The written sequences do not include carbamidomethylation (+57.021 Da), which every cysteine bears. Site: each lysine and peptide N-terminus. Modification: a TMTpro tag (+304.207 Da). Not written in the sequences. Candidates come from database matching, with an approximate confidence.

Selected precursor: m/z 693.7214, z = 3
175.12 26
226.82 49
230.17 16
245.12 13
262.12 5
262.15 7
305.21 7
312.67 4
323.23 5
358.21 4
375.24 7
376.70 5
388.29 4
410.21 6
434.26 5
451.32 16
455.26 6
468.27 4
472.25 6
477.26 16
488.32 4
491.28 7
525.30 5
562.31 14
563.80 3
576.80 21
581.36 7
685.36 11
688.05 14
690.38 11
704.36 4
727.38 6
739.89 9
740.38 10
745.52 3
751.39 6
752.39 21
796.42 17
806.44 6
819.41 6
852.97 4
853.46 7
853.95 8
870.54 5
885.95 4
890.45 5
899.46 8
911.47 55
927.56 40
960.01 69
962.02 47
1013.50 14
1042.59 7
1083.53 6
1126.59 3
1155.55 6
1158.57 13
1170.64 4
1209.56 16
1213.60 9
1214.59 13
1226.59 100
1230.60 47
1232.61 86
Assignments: 175.12 y1 +R | 262.15 y2 +S | 375.24 y3 +L | 488.32 y4 +I | 870.54 y8 | 927.56 y9 +G | 1042.59 y10 +D | 1170.64 y11 +Q | 806.44 y15++ | 468.27 b1 +Y | 525.30 b2 +G | 455.26 b5++ +VER | 576.80 b7++ +QD | 704.36 b10++ +GPT | 739.89 b11++ +A | 796.42 b12++ +L | 852.97 b13++ +I | 245.12 y2-NH3 | 358.21 y3-NH3 | 688.05 parent-NH3+++ | 305.21 whole tag | 740.38 b11++ iso1 | 853.46 b13++ iso1
Best match: YGVERQDGPTALILSR
How sure: 99%
PTMs: only the fixed ones | Theoretical neutral mass: 2078.1445 Da | Neutral mass: 2078.142 Da | Residues whose order the peaks leave open: V3-R5, P9-T10
Probable second peptide in the scan: GDFQFNISR (2+, m/z 694.37): 477.26 b2 | 752.39 b4 | 899.46 b5 | 911.47 y7 | 1013.50 b6 | 1126.59 b7

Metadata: Proteolysis: trypsin. MS instrument: Orbitrap Fusion Lumos.